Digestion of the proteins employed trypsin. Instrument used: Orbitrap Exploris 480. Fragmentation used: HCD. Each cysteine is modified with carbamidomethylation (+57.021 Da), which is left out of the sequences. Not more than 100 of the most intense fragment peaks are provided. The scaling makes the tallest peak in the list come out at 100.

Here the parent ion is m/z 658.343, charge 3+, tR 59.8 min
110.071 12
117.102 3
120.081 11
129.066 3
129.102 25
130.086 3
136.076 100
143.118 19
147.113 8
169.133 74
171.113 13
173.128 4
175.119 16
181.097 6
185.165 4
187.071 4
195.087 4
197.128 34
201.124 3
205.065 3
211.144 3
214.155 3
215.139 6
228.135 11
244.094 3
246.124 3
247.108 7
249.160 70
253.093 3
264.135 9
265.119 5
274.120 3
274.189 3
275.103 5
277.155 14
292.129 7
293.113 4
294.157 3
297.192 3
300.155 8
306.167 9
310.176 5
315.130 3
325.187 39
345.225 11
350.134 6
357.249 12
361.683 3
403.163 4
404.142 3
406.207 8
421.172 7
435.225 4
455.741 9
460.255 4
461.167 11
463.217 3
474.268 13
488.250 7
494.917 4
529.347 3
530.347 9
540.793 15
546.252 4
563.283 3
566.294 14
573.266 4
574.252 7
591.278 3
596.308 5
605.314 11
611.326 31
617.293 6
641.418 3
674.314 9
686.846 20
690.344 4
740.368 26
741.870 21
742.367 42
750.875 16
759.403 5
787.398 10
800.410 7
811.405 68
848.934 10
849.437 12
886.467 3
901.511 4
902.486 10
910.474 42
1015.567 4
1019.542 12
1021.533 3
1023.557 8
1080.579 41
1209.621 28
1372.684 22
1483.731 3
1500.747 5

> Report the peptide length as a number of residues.
A total of 17 residues.

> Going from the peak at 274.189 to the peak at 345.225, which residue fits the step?
Gap of 71.036 observed, consistent with residue mass 71.037 for alanine (A).

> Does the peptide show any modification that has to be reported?
No, none.

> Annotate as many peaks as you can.
175.12 = y1, 274.19 = y2, 345.23 = y3, 474.27 = y4, 611.33 = y5, 306.17 = y5^2, 740.37 = y6, 811.41 = y7, 406.21 = y7^2, 910.47 = y8, 455.74 = y8^2, 1023.56 = y9, 1080.58 = y10, 540.79 = y10^2, 1209.62 = y11, 605.31 = y11^2, 1372.68 = y12, 686.85 = y12^2, 1500.75 = y13, 750.88 = y13^2, 800.41 = y14^2, 848.93 = y15^2, 566.29 = y15^3, 277.16 = b2, 361.68 = y6-H2O^2, 596.31 = y11-H2O^2, 1483.73 = y13-NH3, 742.37 = y13-NH3^2, 741.87 = b13-NH3^2, 249.16 = a2, 143.12 = GL-CO internal, 169.13 = PV-CO internal, 171.11 = GL internal, 187.07 = EG internal, 197.13 = PV internal, 211.14 = LP internal, 228.14 = VQ internal, 264.14 = QY-CO internal, 265.12 = YE-CO internal, 275.10 = YE-H2O internal, 292.13 = QY internal, 293.11 = YE internal, 300.16 = EGL internal, 325.19 = PVQ internal, 350.13 = YEG internal, 403.16 = QYE-H2O internal, 421.17 = QYE internal, 463.22 = YEGL internal, 488.25 = PVQY internal, 617.29 = PVQYE internal, 674.31 = PVQYEG internal, 110.07 = imm H, 136.08 = imm Y, 849.44 = y15^2 M+1

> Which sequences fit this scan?
1) YLPVQYEGLVAEHEAVR (confidence 99%)